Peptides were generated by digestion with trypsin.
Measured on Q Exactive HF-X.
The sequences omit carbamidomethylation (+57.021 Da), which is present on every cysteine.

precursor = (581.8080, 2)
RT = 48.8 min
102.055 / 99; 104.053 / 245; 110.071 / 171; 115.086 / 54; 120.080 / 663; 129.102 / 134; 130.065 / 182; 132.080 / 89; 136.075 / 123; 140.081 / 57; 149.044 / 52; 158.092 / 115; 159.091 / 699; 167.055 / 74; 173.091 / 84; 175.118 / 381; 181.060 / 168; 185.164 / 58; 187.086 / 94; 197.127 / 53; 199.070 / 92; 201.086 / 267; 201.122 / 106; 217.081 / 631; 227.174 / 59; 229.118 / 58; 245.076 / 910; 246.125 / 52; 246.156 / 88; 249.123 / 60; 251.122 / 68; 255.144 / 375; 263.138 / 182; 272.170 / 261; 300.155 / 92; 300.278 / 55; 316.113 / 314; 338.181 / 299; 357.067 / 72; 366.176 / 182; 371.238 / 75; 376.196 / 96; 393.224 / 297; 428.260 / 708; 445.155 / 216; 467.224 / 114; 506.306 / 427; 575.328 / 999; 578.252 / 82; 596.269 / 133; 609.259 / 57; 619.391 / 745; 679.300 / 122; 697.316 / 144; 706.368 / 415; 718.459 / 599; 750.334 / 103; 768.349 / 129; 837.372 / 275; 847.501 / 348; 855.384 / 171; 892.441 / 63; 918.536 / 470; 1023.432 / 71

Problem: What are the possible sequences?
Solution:
* DEAEVLIFAR [secure]

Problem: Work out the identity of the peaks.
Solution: immonium E 102.055, immonium F 120.080, y1-NH3 158.092, int EA-CO 173.091, y1 175.118, int EA 201.086, int EV-CO 201.122, a2 217.081, int LI 227.174, int EV 229.118, b2 245.076, y2 246.156, int AEV 300.155, b3 316.113, y3-NH3 376.196, y3 393.224, b4 445.155, y4 506.306, y5 619.391, y6 718.459, y7 847.501, y8 918.536

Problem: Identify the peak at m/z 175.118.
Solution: The peak at m/z 175.118 belongs to y1, i.e. the last residue (R), charge 1+.

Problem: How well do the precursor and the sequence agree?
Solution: Error -1.3 ppm vs. calculated m/z 581.8088.

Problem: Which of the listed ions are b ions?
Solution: b2, b3 and b4.